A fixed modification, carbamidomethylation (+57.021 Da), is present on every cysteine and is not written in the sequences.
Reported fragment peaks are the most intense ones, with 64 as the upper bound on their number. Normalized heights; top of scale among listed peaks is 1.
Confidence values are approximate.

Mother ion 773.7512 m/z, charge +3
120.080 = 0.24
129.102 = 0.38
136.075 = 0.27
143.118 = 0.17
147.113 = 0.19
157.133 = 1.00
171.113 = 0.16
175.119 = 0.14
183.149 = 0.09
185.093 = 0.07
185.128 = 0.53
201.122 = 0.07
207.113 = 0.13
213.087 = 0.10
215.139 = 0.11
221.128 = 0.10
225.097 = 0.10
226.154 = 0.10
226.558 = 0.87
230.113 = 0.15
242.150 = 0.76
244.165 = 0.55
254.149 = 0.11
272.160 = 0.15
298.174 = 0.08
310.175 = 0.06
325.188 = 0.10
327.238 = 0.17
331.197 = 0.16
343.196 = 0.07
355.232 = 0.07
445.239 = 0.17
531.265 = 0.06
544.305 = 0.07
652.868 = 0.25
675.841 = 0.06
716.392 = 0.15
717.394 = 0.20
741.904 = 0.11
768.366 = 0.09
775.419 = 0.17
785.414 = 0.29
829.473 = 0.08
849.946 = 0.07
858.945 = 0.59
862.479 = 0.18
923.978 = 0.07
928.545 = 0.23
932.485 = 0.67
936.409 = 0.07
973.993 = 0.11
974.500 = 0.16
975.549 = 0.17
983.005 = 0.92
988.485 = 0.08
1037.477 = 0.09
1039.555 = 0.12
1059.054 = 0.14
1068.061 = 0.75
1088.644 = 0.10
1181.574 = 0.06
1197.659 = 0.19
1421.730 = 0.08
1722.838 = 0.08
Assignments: imm F = 120.080; y1-H2O = 129.102; internal LG-CO = 143.118; y1 = 147.113; a2 = 157.133; internal LG = 171.113; internal SP = 185.093; b2 = 185.128; internal LT = 215.139; y2-H2O = 226.154; b3 = 242.150; y2 = 244.165; internal GLT-H2O = 254.149; internal GLT = 272.160; a4 = 327.238; y3 = 331.197; b4 = 355.232; y4 = 445.239; y5 = 544.305; y7 = 716.392; y14^2+ = 741.904; y15^2+ = 785.414; y8 = 829.473; y16-H2O^2+ = 849.946; y16^2+ = 858.945; y17-NH3^2+ = 923.978; y9 = 928.545; y17^2+ = 932.485; y18-H2O^2+ = 973.993; y18-NH3^2+ = 974.500; y18^2+ = 983.005; y19^2+ = 1039.555; y20-H2O^2+ = 1059.054; y20^2+ = 1068.061
Leading candidate: ALGLTFFSERPGN(+0.98)VLTAVNSPK
Conf.: good, 95%
PTMs: deamidation on N13; Explained intensity: 69%; Backbone bonds with an ion: 15 of 21; Source protein: Serine-pyruvate aminotransferase/archaeal aspartate aminotransferase (Ferpe_0342, H9UAE0); Species: Fervidobacterium pennivorans

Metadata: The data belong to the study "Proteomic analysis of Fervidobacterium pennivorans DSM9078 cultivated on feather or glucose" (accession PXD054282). The sample was obtained from Fervidobacterium pennivorans DSM 9078. Proteins were extracted by bead-beating, briefly run into SDS-PAGE as a single band, alkylated and digested with trypsin. Peptides were analysed on an Orbitrap Exploris 480 in data-dependent mode and quantified by spectral counting. The sample: strain: DSM 9078; genome: CP003260. The protease here was trypsin. Instrument: Orbitrap Exploris 480.